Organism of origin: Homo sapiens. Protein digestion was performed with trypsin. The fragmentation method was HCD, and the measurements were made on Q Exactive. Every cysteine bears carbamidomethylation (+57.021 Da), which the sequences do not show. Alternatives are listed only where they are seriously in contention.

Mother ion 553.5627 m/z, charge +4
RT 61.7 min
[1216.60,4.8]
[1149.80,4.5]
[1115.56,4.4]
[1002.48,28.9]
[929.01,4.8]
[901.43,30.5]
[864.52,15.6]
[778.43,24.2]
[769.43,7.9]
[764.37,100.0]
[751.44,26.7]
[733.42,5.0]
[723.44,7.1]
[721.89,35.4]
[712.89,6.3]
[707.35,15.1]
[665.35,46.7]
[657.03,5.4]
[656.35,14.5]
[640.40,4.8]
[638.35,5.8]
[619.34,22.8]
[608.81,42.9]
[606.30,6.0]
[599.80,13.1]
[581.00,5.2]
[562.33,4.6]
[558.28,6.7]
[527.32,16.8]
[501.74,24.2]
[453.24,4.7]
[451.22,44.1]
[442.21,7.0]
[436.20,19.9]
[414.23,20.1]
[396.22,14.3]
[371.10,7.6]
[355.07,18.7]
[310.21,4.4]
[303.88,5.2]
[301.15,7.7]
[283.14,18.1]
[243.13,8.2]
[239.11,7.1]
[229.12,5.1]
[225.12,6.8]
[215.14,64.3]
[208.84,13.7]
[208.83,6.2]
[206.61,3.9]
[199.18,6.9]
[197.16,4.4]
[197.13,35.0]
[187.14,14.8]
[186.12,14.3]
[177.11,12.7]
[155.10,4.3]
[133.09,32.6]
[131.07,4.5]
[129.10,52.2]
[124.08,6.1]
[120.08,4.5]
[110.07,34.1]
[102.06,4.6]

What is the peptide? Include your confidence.
ELIDGKLILTLTHGTAVCTR (high, 99%)

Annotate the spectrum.
102.06 (a1); 110.07 (imm(H)); 186.12 (int. GK); 215.14 (a2); 225.12 (b2-H2O); 229.12 (int. ID); 239.11 (int. TH); 243.13 (b2); 301.15 (y8 3+); 414.23 (int. IDGK); 436.20 (y3); 442.21 (y8-H2O 2+); 451.22 (y8 2+); 453.24 (int. TLTH); 501.74 (y9 2+); 558.28 (y10 2+); 581.00 (y16 3+); 599.80 (y11-H2O 2+); 606.30 (y5); 608.81 (y11 2+); 619.34 (y17 3+); 638.35 (b6-H2O); 656.35 (y12-H2O 2+); 657.03 (y18 3+); 665.35 (y12 2+); 707.35 (y6); 712.89 (y13-H2O 2+); 721.89 (y13 2+); 751.44 (b7-H2O); 764.37 (y7); 769.43 (b7); 778.43 (y14 2+); 864.52 (b8-H2O); 901.43 (y8); 1002.48 (y9); 1115.56 (y10); 1216.60 (y11)